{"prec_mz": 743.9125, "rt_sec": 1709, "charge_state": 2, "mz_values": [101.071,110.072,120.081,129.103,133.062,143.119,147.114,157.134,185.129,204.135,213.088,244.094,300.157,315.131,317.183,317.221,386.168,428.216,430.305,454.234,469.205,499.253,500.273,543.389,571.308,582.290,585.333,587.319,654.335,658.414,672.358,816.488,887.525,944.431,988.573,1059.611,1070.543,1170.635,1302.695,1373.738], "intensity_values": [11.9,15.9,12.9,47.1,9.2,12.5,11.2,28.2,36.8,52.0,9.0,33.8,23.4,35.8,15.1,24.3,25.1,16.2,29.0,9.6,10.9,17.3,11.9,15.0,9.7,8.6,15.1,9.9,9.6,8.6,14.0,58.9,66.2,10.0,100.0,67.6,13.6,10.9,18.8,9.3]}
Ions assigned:
* 147.114 = y1
* 204.135 = y2
* 317.221 = y3
* 430.305 = y4
* 543.389 = y5
* 658.414 = y6
* 816.488 = y8
* 887.525 = y9
* 988.573 = y10
* 1059.611 = y11
* 1302.695 = y13
* 1373.738 = y14
* 185.129 = b2
* 300.157 = b3
* 428.216 = b4
* 499.253 = b5
* 944.431 = b10
* 129.103 = y1-18
* 1170.635 = y12-17
* 585.333 = y12-18^2+
* 582.290 = b6-18
* 157.134 = a2
* 244.094 = DQ internal
* 315.131 = ADQ internal
* 386.168 = ADQA internal
* 101.071 = immonium Q
Leading candidate: IADQATAASDILIGK
Confidence in the match: near certain, 99%
Formula: C64H111N17O23
Explained intensity: 83%
From protein: Glycosyl transferase (C3Y92_01140, A0A4P6HHF6)
Measured neutral mass: 1485.810 Da

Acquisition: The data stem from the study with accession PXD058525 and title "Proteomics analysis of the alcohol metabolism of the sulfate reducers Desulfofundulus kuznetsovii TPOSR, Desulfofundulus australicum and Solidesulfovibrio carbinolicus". Experimental condition: material: cells; genotype: wild type; treatment: electron donor: methanol; dose: 20 mM; medium: sulfate basal medium with cobalt and vitamin B12; time: mid-exponential phase. Digestion of the proteins employed trypsin. For these measurements the instrument was Orbitrap Exploris 480 and fragmentation was done by HCD.